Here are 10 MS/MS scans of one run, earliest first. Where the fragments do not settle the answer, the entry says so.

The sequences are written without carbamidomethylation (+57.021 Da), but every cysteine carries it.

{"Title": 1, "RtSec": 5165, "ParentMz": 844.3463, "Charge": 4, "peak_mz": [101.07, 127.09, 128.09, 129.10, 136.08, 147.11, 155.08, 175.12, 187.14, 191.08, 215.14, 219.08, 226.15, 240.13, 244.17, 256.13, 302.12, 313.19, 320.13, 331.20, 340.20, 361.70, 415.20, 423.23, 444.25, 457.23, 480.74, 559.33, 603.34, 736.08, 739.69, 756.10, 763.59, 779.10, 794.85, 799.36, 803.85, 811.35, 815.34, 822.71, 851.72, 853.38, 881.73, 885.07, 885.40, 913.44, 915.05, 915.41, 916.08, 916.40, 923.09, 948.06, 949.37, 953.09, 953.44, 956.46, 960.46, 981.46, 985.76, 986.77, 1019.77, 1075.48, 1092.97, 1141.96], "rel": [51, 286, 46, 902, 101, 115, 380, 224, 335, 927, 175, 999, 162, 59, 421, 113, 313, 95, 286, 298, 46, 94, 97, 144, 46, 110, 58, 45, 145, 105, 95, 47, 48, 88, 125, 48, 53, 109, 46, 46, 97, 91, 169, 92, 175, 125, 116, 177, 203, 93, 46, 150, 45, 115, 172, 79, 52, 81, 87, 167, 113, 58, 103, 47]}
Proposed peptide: M[Oxidation]ATLTSGGEKPNKDLES[Phospho]CS[Phospho]DDDNQGSKSPK with an M+2 precursor
Confidence: 45%
Could also be: M[Oxidation]ATLTS[Phospho]GGEKPNKDLES[Phospho]CSDDDNQGSKSPK with an M+2 precursor (15%); M[Oxidation]ATLTS[Phospho]GGEKPNKDLESCS[Phospho]DDDNQGSKSPK with an M+2 precursor (10%); M[Oxidation]ATLTSGGEKPN[Deamidated]KDLES[Phospho]CS[Phospho]DDDNQGSKSPK with an M+1 precursor (5%)
Fragment assignments (best match):
mz,ion
101.07,imm. Q
129.10,y1-H2O
147.11,y1
155.08,b2-CH4SO
191.08,a2
219.08,b2
226.15,y2-H2O
244.17,y2
256.13,b3-CH4SO
302.12,b3-H2O
313.19,y3-H2O
320.13,b3
331.20,y3
340.20,int. KPN
415.20,b4-H2O
423.23,y8++
480.74,y9++
603.34,y6
1141.96,y20-H3PO4++

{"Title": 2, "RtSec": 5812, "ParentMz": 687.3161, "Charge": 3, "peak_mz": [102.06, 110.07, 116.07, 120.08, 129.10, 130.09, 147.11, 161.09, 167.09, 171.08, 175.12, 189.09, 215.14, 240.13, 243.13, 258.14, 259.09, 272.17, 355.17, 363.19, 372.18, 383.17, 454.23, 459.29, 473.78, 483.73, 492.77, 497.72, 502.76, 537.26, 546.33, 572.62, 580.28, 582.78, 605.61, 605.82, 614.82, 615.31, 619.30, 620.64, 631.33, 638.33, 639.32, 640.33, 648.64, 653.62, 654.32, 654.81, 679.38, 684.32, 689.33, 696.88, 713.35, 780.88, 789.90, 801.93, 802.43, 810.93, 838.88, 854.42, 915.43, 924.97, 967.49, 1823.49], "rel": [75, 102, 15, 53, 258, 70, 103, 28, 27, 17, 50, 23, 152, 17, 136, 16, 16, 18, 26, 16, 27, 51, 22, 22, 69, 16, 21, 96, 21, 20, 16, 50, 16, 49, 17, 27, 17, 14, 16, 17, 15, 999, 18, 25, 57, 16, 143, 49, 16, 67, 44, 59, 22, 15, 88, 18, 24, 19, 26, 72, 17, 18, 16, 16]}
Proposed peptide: TSGHGS[Phospho]RNSQLGIFSSSEK with an M+1 precursor
Confidence: 50%
Could also be: TSGHGSRNS[Phospho]QLGIFSSSEK with an M+1 precursor (45%)
Positional isomers that this scan does not fully resolve.
Fragment assignments (best match):
mz,ion
102.06,imm. E
110.07,imm. H
120.08,imm. F
129.10,y1-H2O
130.09,y1-NH3
147.11,y1
161.09,a2
171.08,b2-H2O
189.09,b2
258.14,y2-H2O
355.17,a4
363.19,y3
383.17,b4
497.72,b10-H3PO4++
537.26,y5
582.78,b12-H3PO4++
639.32,b13-H3PO4++
654.32,p-H3PO4+++
684.32,y6
789.90,y15-H3PO4++
838.88,y15++
854.42,y8

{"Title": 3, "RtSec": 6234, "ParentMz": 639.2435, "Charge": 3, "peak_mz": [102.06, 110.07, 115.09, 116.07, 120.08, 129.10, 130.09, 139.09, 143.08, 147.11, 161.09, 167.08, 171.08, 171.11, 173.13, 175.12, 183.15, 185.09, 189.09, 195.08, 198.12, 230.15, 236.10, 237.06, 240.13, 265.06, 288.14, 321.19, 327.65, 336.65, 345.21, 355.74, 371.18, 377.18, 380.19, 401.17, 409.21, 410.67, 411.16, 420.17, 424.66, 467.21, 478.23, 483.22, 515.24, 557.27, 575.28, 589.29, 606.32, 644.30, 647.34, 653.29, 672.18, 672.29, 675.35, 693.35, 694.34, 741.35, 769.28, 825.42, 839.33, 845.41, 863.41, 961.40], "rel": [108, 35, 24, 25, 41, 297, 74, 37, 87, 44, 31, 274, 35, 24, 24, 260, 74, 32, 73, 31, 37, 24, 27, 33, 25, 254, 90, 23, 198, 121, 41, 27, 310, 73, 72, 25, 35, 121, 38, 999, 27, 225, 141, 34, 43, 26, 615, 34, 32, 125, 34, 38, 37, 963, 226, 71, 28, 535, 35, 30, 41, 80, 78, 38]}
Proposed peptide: TSS[Phospho]KESS[Phospho]PIPS[Phospho]PTSDR
Confidence: 40%
Could also be: TSSKES[Phospho]S[Phospho]PIPS[Phospho]PTSDR (35%); TSS[Phospho]KES[Phospho]SPIPS[Phospho]PTSDR (10%); TS[Phospho]SKESS[Phospho]PIPS[Phospho]PTSDR (5%)
Positional isomers that this scan does not fully resolve.
Fragment assignments (best match):
mz,ion
102.06,imm. E
161.09,a2
171.08,b2-H2O
175.12,y1
189.09,b2
237.06,int. S[Phospho]P-CO
265.06,int. S[Phospho]P
288.14,y5++
371.18,y7-H3PO4++
377.18,y3
411.16,y7-H2O++
420.17,y7++
478.23,y4
515.24,b5-H3PO4
557.27,y5-H2O
575.28,y5
644.30,y6-H3PO4
741.35,y7-H3PO4
769.28,b7-H3PO4
839.33,y7

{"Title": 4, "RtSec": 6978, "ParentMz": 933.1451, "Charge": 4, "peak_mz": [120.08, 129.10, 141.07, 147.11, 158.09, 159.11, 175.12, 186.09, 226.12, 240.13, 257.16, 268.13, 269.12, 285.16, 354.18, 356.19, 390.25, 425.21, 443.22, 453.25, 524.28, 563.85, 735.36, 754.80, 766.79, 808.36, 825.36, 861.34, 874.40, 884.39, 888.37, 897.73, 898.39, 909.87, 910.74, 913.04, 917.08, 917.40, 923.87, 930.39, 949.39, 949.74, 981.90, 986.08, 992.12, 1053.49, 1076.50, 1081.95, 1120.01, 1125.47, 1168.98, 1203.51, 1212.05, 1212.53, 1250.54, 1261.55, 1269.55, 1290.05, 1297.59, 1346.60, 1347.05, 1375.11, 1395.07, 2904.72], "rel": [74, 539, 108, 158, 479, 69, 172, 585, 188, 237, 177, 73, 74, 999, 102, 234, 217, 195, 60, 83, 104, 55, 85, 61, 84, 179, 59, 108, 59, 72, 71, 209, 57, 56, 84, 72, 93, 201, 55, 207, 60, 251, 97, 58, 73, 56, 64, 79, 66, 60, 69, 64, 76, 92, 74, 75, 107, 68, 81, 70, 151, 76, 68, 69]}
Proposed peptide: NAVASVQNGPGGGPSSSSIGSASKS[Phospho]DESS[Phospho]TEETDKSR with an M+2 precursor
Confidence: 25%
Could also be: NAVASVQNGPGGGPSSSSIGSASKS[Phospho]DES[Phospho]STEETDKSR with an M+2 precursor (25%); NAVASVQNGPGGGPSSSSIGSASKS[Phospho]DESST[Phospho]EETDKSR with an M+2 precursor (15%); NAVASVQNGPGGGPSSSSIGSASKSDES[Phospho]S[Phospho]TEETDKSR with an M+2 precursor (5%)
Positional isomers that this scan does not fully resolve.
Fragment assignments (best match):
mz,ion
158.09,a2
175.12,y1
186.09,b2
257.16,a3
268.13,b3-NH3
269.12,int. NGP
285.16,b3
356.19,b4
390.25,y3
425.21,b5-H2O
443.22,b5
524.28,b6-H2O
735.36,y6
766.79,y13-H3PO4++
909.87,y16-H3PO4++
981.90,y18-H3PO4++
1081.95,y20-H3PO4++
1125.47,y21-H3PO4++
1168.98,y22-H3PO4++
1290.05,b28-NH3++

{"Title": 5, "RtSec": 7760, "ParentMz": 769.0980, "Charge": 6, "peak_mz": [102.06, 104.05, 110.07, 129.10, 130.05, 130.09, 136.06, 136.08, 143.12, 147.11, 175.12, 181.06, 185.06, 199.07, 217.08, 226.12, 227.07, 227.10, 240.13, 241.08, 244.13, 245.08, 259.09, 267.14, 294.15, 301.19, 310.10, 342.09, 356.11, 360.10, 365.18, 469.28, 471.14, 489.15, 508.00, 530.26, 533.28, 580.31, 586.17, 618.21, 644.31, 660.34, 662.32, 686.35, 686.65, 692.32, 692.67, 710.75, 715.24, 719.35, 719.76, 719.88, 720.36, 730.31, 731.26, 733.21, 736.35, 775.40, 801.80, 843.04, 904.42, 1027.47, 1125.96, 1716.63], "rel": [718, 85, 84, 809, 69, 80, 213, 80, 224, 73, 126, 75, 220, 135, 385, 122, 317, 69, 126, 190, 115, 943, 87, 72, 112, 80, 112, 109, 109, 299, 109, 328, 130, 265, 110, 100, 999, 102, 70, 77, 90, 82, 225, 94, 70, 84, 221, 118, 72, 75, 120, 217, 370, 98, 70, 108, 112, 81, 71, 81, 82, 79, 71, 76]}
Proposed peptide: NAKKEDS[Phospho]DEEEDDDS[Phospho]EEDEEDDEDEDEDEDEIEPAAM[Oxidation]K with an M+1 precursor
Confidence: 60%
Fragment assignments:
mz,ion
102.06,imm. E
104.05,imm. M
129.10,y1-H2O
130.09,y1-NH3
147.11,y1
267.14,y5++
294.15,y2
301.19,y3-CH4SO
365.18,y3
469.28,y5-CH4SO
533.28,y5
644.31,y6-H2O
662.32,y6
686.35,b6
775.40,y7

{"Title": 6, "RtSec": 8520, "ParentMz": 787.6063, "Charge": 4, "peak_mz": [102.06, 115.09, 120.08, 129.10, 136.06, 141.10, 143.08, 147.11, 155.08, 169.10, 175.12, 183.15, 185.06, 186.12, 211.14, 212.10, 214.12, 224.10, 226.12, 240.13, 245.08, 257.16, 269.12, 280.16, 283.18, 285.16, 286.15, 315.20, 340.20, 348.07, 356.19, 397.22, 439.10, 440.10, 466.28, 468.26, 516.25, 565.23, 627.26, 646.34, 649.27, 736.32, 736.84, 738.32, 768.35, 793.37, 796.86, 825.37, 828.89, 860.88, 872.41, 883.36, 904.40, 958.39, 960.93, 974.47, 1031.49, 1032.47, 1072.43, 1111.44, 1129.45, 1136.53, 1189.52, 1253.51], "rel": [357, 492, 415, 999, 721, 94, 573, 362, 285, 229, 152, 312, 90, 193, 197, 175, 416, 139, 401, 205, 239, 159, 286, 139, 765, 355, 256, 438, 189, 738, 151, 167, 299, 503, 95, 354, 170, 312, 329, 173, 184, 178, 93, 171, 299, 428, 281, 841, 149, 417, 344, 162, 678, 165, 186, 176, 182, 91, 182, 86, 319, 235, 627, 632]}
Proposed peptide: RES[Phospho]LTSFGNGPLSAGGPGKPGGGGGGSGSSSM[Oxidation]SR with an M+1 precursor
Confidence: 85%
Bond coverage: 12 of 33
Order not shown by the fragments: R1-E2, S3-G8, P17-K19, P20-S33
Fragment assignments:
mz,ion
102.06,imm. E
120.08,imm. F
175.12,y1
212.10,int. GGP
269.12,b2-NH3
283.18,int. PGK
285.16,b5-H3PO4++
286.15,b2
340.20,int. GPGK
468.26,b4-H3PO4
516.25,b10-H3PO4++
565.23,b10++
627.26,y15++
649.27,b5-H2O
768.35,y18++
793.37,y20-CH4SO++
796.86,y19++
825.37,y20++
828.89,y21-CH4SO++
860.88,y21++
872.41,y22-CH4SO++
883.36,b7-H2O
904.40,y22++
958.39,b8
960.93,y23++
974.47,b9-H3PO4
1031.49,b10-H3PO4
1072.43,b9
1111.44,b10-H2O
1129.45,b10
1189.52,y15-CH4SO
1253.51,y15

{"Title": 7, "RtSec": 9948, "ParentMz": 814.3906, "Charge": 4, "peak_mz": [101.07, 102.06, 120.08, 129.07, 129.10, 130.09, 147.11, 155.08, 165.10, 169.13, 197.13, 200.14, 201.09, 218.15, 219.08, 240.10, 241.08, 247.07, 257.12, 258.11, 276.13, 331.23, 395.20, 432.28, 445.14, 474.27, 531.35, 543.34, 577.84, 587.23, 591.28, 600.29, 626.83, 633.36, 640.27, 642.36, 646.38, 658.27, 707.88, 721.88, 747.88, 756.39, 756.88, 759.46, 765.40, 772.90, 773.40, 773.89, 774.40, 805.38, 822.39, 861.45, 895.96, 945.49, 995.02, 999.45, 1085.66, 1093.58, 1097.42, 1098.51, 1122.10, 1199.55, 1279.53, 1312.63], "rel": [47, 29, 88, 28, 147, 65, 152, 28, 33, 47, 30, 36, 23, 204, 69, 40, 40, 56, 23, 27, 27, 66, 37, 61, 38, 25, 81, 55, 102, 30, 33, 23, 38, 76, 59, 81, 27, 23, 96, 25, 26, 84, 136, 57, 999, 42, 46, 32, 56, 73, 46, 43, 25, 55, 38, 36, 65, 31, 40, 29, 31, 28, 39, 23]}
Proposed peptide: QEEEAAQQGPVVVS[Phospho]PASDYKDKYSHLIGK with an M+1 precursor
Confidence: 80%
Fragment assignments:
mz,ion
101.07,a1
102.06,imm. E
129.10,y1-H2O
130.09,y1-NH3
147.11,y1
240.10,b2-H2O
241.08,b2-NH3
258.11,b2
587.23,b5
658.27,b6
861.45,y15++
895.96,y16-H3PO4++
945.49,y17-H3PO4++
995.02,y18-H3PO4++

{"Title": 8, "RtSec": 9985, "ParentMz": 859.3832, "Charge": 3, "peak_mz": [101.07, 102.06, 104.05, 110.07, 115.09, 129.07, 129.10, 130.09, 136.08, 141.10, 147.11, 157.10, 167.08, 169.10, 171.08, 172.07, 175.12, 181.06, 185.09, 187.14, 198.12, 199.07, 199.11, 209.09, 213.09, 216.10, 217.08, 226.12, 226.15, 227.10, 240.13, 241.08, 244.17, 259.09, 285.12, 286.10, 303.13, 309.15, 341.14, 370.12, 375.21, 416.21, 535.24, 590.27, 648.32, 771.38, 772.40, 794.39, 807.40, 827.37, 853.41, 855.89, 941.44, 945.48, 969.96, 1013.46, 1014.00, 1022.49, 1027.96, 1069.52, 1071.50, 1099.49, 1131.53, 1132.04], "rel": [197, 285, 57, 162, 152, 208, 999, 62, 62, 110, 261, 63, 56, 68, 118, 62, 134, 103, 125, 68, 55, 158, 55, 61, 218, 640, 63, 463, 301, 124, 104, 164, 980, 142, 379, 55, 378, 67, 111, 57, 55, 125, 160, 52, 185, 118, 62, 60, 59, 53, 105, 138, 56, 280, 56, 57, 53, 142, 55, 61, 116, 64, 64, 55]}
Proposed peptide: TNSMSSSGLGSPNRSS[Phospho]PSIICMPK with an M+1 precursor
Confidence: 55%
Could also be: TNSMSSSGLGS[Phospho]PNRSSPSIICMPK with an M+1 precursor (30%); TNSMSSSGLGSPNRS[Phospho]SPSIICMPK with an M+1 precursor (10%)
Positional isomers that this scan does not fully resolve.
Fragment assignments (best match):
mz,ion
104.05,imm. M
129.10,y1-H2O
130.09,y1-NH3
147.11,y1
157.10,int. SP-CO
167.08,int. SP-H2O
185.09,int. SP
199.07,b2-NH3
216.10,b2
226.15,y2-H2O
244.17,y2
285.12,b3-H2O
286.10,b3-NH3
303.13,b3
375.21,y3
416.21,y7-NH3++
535.24,y4
648.32,y5
827.37,y14++
855.89,y15++
945.48,y8
1022.49,y20-H3PO4++
1027.96,y19++
1071.50,y20++
1131.53,y22-H3PO4++

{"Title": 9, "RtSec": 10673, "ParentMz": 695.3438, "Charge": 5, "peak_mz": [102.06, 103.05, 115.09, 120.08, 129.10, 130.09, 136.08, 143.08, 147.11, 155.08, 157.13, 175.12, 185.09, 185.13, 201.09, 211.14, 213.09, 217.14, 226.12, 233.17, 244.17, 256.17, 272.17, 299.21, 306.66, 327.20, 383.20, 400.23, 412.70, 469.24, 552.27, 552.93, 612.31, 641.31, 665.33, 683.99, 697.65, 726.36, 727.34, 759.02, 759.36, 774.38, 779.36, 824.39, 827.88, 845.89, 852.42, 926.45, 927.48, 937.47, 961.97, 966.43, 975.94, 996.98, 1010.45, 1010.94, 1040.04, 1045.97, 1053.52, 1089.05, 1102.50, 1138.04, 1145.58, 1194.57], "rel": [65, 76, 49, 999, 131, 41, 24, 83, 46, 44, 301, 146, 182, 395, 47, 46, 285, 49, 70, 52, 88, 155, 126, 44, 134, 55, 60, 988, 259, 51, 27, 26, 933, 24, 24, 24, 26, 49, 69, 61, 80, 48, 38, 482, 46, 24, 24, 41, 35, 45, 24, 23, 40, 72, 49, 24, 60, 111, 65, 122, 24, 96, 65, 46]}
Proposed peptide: LAAAEETAVS[Phospho]PRKS[Phospho]PRPAGPQLFLPDPDPQR with an M+1 precursor
Confidence: 60%
Could also be: LAAAEET[Phospho]AVS[Phospho]PRKSPRPAGPQLFLPDPDPQR with an M+1 precursor (15%); LAAAEET[Phospho]AVSPRKS[Phospho]PRPAGPQLFLPDPDPQR with an M+1 precursor (10%)
Positional isomers that this scan does not fully resolve.
Fragment assignments (best match):
mz,ion
102.06,imm. E
115.09,int. AA-CO
120.08,imm. F
143.08,int. AA
155.08,int. GP
157.13,a2
175.12,y1
185.09,int. PD-CO
185.13,b2
201.09,int. AE
211.14,int. LP
213.09,int. PD
226.12,int. PQ
256.17,b3
299.21,a4
306.66,y5++
327.20,b4
383.20,y3-NH3
400.23,y3
412.70,y7++
469.24,y8++
612.31,y5
683.99,b19+++
727.34,y6
759.02,b21+++
824.39,y7
937.47,y8
996.98,b18++
1089.05,b21-H3PO4++
1138.04,b21++
1145.58,b22-H3PO4++
1194.57,b22++

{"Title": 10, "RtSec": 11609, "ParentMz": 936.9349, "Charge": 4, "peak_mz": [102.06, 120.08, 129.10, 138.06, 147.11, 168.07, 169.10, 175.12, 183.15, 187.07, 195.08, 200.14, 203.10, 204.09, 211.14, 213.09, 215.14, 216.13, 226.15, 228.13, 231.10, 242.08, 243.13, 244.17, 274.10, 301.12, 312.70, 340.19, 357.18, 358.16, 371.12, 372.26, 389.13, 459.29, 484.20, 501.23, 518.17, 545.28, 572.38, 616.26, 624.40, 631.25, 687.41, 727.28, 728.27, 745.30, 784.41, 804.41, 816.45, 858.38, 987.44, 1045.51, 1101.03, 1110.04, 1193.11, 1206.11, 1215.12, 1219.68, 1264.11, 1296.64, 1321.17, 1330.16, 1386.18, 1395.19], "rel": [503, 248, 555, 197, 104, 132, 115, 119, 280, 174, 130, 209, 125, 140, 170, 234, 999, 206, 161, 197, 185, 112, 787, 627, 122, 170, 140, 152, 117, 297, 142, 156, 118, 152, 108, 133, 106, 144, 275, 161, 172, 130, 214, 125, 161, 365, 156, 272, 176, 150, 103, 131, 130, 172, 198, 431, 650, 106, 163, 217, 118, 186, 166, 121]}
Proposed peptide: IEDSGENLETEPLESQDRELLDTS[Phospho]FEDLSKPK with an M+1 precursor
Confidence: 35%
Could also be: IEDSGENLETEPLES[Phospho]QDRELLDTSFEDLSKPK with an M+1 precursor (35%); IEDSGENLETEPLESQDRELLDT[Phospho]SFEDLSKPK with an M+1 precursor (30%)
Positional isomers that this scan does not fully resolve.
Fragment assignments (best match):
mz,ion
102.06,imm. E
120.08,imm. F
129.10,y1-H2O
147.11,y1
183.15,int. PL-CO
187.07,int. GE
200.14,int. NL-CO
203.10,int. ET-CO
211.14,int. PL
213.09,int. ET-H2O
215.14,a2
216.13,int. SK
226.15,y2-H2O
228.13,int. NL
231.10,int. ET
243.13,b2
244.17,y2
274.10,int. SGE
301.12,int. GEN
340.19,int. EPL
357.18,int. ENL
358.16,b3
372.26,y3
389.13,int. EDSG
459.29,y4
484.20,b5-H2O
572.38,y5
631.25,b6
687.41,y6
727.28,b7-H2O
728.27,b7-NH3
745.30,b7
816.45,y7
858.38,b8
987.44,b9
1045.51,y18-H3PO4++
1110.04,y19-H3PO4++
1215.12,y21-H3PO4++
1264.11,y21++
1330.16,y23-H3PO4++

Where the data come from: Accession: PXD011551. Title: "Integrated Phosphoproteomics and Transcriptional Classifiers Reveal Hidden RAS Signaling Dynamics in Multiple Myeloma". Sampled organism(s): Homo sapiens. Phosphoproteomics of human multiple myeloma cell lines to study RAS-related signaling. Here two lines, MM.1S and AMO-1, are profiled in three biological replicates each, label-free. Experimental condition: health: multiple myeloma; strain: AMO-1; extract: phosphopeptide enrichment (Fe3+-IMAC). Peptides were generated by digestion with trypsin. Tandem mass spectra were obtained on Q Exactive Plus by means of HCD fragmentation.